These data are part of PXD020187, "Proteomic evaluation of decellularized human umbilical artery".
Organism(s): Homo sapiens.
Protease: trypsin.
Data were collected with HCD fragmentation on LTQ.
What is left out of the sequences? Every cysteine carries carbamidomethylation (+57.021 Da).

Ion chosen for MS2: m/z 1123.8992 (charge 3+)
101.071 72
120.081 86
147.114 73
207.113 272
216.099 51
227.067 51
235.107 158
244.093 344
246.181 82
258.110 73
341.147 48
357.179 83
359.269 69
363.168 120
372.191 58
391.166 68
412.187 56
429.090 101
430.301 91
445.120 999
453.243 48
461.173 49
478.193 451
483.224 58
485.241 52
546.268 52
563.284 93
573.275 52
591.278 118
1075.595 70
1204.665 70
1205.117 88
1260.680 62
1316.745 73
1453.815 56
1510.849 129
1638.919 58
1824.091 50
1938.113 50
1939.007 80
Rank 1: SFQDILEQTAAQVDALQGHLQQMEQEALVK as its M+1 isotope (80%)
Precursor neutral mass: 3368.676 Da (M+1 peak)
Peak labels:
ion	m/z
imm Q	101.071
imm F	120.081
y1	147.114
a2	207.113
b2	235.107
y2	246.181
int(QDI)	357.179
y3	359.269
b3	363.168
int(QTAA)	372.191
int(FQD)	391.166
y4	430.301
b4-NH3	461.173
b4	478.193
a5	563.284
b5-H2O	573.275
b5	591.278